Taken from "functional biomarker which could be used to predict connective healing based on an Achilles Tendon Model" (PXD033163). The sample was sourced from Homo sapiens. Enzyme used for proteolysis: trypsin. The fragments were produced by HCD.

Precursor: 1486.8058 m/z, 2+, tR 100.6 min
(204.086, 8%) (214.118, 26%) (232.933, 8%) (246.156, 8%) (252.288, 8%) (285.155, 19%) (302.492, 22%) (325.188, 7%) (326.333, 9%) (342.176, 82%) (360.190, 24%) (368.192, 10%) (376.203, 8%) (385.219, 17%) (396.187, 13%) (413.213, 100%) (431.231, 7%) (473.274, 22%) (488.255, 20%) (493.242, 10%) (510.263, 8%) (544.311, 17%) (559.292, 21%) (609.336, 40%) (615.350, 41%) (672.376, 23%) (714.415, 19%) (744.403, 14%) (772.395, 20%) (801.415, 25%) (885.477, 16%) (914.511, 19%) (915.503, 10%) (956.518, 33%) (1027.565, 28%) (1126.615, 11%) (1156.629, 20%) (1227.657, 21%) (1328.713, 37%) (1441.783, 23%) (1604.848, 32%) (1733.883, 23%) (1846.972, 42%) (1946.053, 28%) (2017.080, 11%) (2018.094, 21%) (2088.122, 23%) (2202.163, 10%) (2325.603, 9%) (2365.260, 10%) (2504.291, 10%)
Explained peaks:
* 246.156 = y2
* 431.231 = y4
* 488.255 = y5
* 559.292 = y6
* 672.376 = y7
* 801.415 = y8
* 914.511 = y9
* 1156.629 = y11
* 1227.657 = y12
* 1328.713 = y13
* 1441.783 = y14
* 1604.848 = y15
* 1733.883 = y16
* 1846.972 = y17
* 2017.080 = y19
* 2088.122 = y20
* 214.118 = b2
* 285.155 = b3
* 342.176 = b4
* 413.213 = b5
* 510.263 = b6
* 609.336 = b7
* 772.395 = b8
* 885.477 = b9
* 956.518 = b10
* 1027.565 = b11
* 1126.615 = b12
* 385.219 = a5
* 744.403 = a8
* 325.188 = internal-GAPV
* 360.190 = internal-PVY
* 473.274 = internal-PVYL
* 544.311 = internal-PVYLA
* 615.350 = internal-PVYLAA
* 2018.094 = y19 iso1
Sequence: [Carbamidomethyl]-VGAGAPVYLAAVLEYLTAEILELAGNAAR, 75%
Precursor neutral mass: 2971.597 Da